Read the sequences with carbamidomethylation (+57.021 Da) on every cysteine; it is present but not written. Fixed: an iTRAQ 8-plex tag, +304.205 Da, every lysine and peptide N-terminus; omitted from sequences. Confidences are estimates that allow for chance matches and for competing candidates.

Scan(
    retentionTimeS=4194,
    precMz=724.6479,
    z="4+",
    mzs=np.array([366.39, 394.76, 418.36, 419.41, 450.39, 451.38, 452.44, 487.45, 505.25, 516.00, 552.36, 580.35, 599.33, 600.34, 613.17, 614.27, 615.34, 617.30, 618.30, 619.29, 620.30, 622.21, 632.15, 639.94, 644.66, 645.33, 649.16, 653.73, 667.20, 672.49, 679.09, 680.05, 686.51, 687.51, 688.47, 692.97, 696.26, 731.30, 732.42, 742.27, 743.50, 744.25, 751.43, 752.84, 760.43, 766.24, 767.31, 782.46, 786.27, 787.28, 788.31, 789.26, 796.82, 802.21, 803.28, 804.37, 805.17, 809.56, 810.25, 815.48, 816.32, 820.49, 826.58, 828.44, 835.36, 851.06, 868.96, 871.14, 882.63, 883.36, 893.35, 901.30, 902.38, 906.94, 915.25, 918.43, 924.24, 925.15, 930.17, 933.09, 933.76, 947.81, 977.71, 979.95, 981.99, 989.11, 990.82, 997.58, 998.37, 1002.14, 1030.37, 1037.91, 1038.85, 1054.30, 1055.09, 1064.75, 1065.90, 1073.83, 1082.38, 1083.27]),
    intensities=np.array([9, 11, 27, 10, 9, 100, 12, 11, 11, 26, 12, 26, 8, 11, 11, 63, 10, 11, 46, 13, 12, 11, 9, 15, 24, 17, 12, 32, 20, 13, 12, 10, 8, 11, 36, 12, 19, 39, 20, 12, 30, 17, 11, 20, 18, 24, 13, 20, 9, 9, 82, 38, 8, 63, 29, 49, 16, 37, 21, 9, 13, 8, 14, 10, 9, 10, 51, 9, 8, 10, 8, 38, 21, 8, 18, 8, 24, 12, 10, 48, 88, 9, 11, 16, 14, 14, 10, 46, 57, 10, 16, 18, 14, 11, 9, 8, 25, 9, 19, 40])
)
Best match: ISLLGLEEESEIFESISTYK
Match confidence: 99%
Modified residues: only the fixed ones; Backbone bonds with an ion: 14 of 19; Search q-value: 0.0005; Source protein: Sulfate transporter (Slc26a2, O70531); Neutral mass: 2894.562 Da; Order taken from the database: I1-S2, F13-I16, S17-T18
Fragment matches:
ion	m/z
y1+	451.38
y1+ M+1	452.44
b2+	505.25
y2+	614.27
y2+ M+1	615.34
b3+	618.30
b3+ M+1	619.29
b10++	688.47
b4+	731.30
b4+ M+1	732.42
b11++	752.84
b5+	788.31
b5+ M+1	789.26
y4+	802.21
y4+ M+1	803.28
y11++	804.37
b12++	809.56
y12++	868.96
b6+	901.30
b6+ M+1	902.38
y13++	933.76
y14++	998.37
b7+	1030.37
y16++	1083.27

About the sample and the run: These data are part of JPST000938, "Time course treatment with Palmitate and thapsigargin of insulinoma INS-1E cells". The sample was obtained from Rattus rattus. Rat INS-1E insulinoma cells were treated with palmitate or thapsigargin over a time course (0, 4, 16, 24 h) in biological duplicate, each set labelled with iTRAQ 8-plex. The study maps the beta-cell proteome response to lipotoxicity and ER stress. Conditions of this sample: material: INS-1E insulinoma cells; strain: INS-1E. Proteins were cut into peptides with trypsin. The measurements used LTQ Orbitrap Velos as the mass spectrometer and CID for fragmentation. MS2 resolution: low (0.5 m/z tolerance).